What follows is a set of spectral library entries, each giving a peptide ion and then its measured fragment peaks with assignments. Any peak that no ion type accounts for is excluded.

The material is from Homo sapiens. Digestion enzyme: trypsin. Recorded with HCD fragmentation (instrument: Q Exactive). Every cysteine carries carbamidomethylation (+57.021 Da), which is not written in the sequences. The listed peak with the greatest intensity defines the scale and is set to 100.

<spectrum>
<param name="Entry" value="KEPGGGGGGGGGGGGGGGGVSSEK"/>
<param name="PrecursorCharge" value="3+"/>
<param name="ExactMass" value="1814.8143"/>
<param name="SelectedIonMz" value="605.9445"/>
<MZ>129.1021 130.0855 147.1124 172.0710 229.0932 240.1341 258.1450 276.1558 360.6815 363.1876 377.6779 383.1666 389.1892 406.1879 408.6984 417.6947 425.6890 432.2099 434.7003 437.2100 450.2185 454.2069 463.2086 491.7213 548.7416 640.3082 663.3291 697.3278 720.3506 754.3468 761.8364 777.3716 779.8489 811.3708 816.3875 834.3923 868.3953 891.4220 925.4078 948.4334 982.4329</MZ>
<int>90 19 24 35 35 72 23 15 10 36 25 14 14 29 17 13 11 14 43 14 100 21 33 31 18 13 71 16 80 17 10 97 16 27 12 69 24 52 18 27 20</int>
<ann>"y1-H2O" "y1-NH3" "y1" "internal GGG" "internal GGGG" "b2-H2O" "b2" "y2" "y8^2" "y3" "b10^2" "internal PGGGGG" "y9^2" "b11^2" "y10-H2O^2" "y10^2" "b12-H2O^2" "y4-H2O" "b12^2" "y11-H2O^2" "y4" "b13-H2O^2" "b13^2" "b14^2" "b16^2" "b8" "y7" "b9" "y8" "b10" "b22-H2O^2" "y9" "y22^2" "b11" "y10-H2O" "y10" "b12" "y11" "b13" "y12" "b14"</ann>
</spectrum>
Confidence: firm, 99%